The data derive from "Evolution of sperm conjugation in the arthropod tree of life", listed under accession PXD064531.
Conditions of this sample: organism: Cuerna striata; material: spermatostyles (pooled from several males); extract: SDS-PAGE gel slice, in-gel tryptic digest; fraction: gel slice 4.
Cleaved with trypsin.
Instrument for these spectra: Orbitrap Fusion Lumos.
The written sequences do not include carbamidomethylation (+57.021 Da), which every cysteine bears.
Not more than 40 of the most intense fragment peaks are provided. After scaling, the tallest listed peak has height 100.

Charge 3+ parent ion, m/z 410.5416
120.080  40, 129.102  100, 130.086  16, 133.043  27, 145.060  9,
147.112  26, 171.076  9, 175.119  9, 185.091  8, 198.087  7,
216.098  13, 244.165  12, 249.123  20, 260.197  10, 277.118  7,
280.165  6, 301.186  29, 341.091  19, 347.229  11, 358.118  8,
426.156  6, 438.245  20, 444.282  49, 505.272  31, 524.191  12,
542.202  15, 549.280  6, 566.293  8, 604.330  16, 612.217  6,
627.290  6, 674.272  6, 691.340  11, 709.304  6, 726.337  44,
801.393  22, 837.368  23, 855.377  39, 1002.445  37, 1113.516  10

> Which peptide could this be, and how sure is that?
VKFECQHGPK
Confidence: confident
Runners-up: none

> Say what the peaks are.
120.080 -> imm(F), 129.102 -> y1-H2O, 130.086 -> y1-NH3, 133.043 -> imm(C(cam)), 147.112 -> y1, 244.165 -> y2, 249.123 -> int FE-CO, 277.118 -> int FE, 301.186 -> y3, 426.156 -> int CQH, 438.245 -> y4, 549.280 -> y5-NH3, 709.304 -> y6-NH3, 726.337 -> y6, 837.368 -> y7-H2O, 855.377 -> y7, 1002.445 -> y8, 1113.516 -> y9-NH3

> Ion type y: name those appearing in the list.
y1, y2, y3, y4, y6, y7 and y8.

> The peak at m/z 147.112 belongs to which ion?
The ion at m/z 147.112 is y1, corresponding to the last residue (K), charge 1+.